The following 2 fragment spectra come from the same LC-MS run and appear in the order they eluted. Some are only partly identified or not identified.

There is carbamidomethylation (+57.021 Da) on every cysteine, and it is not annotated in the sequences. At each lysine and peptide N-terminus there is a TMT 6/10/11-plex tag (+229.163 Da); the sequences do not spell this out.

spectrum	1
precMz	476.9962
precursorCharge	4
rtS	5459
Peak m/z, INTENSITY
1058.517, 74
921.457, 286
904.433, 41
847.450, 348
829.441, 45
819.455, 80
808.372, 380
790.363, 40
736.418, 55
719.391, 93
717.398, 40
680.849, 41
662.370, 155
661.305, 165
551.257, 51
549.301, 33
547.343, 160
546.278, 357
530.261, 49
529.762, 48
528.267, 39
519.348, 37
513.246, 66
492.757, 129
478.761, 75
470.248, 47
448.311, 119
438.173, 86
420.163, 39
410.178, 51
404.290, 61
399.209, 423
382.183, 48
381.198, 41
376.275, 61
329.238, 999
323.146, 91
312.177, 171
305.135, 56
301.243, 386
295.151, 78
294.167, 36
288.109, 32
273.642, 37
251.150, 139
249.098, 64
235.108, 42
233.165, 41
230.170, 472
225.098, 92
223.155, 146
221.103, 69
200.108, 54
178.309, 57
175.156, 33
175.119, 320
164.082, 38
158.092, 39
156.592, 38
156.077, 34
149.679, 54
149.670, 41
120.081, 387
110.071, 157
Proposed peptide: not identified

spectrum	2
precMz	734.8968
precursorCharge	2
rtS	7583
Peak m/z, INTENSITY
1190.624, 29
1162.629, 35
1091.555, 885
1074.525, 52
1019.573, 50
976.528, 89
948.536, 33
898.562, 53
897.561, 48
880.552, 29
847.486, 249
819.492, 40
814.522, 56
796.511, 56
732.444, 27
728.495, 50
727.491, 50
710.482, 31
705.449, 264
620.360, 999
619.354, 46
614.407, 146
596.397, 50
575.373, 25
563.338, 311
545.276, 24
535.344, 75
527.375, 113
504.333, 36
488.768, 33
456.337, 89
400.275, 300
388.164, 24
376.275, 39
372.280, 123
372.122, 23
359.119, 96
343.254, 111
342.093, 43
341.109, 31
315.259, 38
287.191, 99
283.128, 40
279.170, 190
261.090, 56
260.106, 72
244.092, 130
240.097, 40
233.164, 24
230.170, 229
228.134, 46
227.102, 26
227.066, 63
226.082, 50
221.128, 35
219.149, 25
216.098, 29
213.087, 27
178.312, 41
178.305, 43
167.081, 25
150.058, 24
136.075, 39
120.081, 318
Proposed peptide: none found

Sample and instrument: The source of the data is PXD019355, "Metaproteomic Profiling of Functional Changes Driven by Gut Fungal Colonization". Species: Mus musculus. Proteins were cut into peptides with trypsin. Fragmentation: HCD; instrument: Orbitrap Fusion Lumos.